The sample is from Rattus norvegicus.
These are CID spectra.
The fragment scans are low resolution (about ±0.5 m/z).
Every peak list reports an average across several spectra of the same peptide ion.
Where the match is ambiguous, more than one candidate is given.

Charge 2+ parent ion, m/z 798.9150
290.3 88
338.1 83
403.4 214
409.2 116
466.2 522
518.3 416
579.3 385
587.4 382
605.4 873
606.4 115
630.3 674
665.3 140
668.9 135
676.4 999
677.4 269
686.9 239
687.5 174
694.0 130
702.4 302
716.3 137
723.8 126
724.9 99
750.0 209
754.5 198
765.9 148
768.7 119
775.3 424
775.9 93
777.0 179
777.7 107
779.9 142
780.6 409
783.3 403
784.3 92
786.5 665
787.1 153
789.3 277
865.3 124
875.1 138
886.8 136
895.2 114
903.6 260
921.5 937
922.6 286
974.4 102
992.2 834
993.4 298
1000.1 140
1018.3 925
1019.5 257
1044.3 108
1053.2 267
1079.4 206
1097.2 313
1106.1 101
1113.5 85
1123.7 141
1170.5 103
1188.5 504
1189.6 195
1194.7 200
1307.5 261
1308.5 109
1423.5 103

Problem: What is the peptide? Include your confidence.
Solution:
1) Q(-17.03)LLAGLDQVASDLDR	0.99

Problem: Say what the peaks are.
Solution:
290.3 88 y2
338.1 83 b3
403.4 214 y3
409.2 116 b4
466.2 522 b5
518.3 416 y4
579.3 385 b6
587.4 382 ?
605.4 873 y5
606.4 115 y5+i
630.3 674 y12(2+)
665.3 140 ?
668.9 135 ?
676.4 999 y6
677.4 269 y6+i
686.9 239 y13(2+)
687.5 174 ?
694.0 130 ?
702.4 302 ?
716.3 137 ?
723.8 126 ?
724.9 99 ?
750.0 209 ?
754.5 198 ?
765.9 148 ?
768.7 119 ?
775.3 424 y7
775.9 93 ?
777.0 179 ?
777.7 107 ?
779.9 142 ?
780.6 409 ?
783.3 403 ?
784.3 92 ?
786.5 665 ?
787.1 153 ?
789.3 277 ?
865.3 124 ?
875.1 138 ?
886.8 136 ?
895.2 114 ?
903.6 260 y8 or b9-H2O
921.5 937 b9
922.6 286 b9+i
974.4 102 b10-H2O
992.2 834 ?
993.4 298 ?
1000.1 140 ?
1018.3 925 y9
1019.5 257 ?
1044.3 108 ?
1053.2 267 ?
1079.4 206 b11
1097.2 313 ?
1106.1 101 ?
1113.5 85 y10-H2O
1123.7 141 ?
1170.5 103 y11-H2O
1188.5 504 y11
1189.6 195 y11+i
1194.7 200 b12
1307.5 261 b13
1308.5 109 b13+i
1423.5 103 ?